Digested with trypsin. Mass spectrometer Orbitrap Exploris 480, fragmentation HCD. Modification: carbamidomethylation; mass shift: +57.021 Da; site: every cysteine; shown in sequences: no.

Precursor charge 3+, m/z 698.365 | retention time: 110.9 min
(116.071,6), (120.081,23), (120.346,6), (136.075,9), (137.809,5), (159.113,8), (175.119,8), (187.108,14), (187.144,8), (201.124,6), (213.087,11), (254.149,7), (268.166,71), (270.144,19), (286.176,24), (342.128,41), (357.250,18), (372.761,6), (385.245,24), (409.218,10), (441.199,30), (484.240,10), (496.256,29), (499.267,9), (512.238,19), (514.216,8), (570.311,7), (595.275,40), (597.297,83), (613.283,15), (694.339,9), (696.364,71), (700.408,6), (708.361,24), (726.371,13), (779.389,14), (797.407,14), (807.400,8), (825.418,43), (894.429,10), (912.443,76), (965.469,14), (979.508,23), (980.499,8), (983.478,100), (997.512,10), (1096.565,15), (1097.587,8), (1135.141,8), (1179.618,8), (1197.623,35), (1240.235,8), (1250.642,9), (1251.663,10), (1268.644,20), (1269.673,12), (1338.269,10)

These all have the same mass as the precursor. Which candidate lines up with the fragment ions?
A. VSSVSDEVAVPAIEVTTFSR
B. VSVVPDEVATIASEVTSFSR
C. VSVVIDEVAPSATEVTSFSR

Candidate B, VSVVPDEVATIASEVTSFSR. Tally of matched b and y ions: 4 for A, 16 for B and 10 for C.

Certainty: 99%
What each peak is:
120.081 → imm. F
159.113 → a2
175.119 → y1
187.108 → b2
201.124 → internal VT
213.087 → internal PD
268.166 → b3-H2O
286.176 → b3
342.128 → internal PDE
357.250 → a4
385.245 → b4
409.218 → y3
441.199 → internal VPDE
496.256 → y4
512.238 → internal PDEVA
597.297 → y5
613.283 → internal PDEVAT
696.364 → y6
708.361 → b7-H2O
726.371 → b7
807.400 → y7-H2O
825.418 → y7
894.429 → y8-H2O
912.443 → y8
965.469 → y9-H2O
979.508 → b10-H2O
983.478 → y9
997.512 → b10
1096.565 → y10
1179.618 → y11-H2O
1197.623 → y11
1250.642 → b13-H2O
1268.644 → y12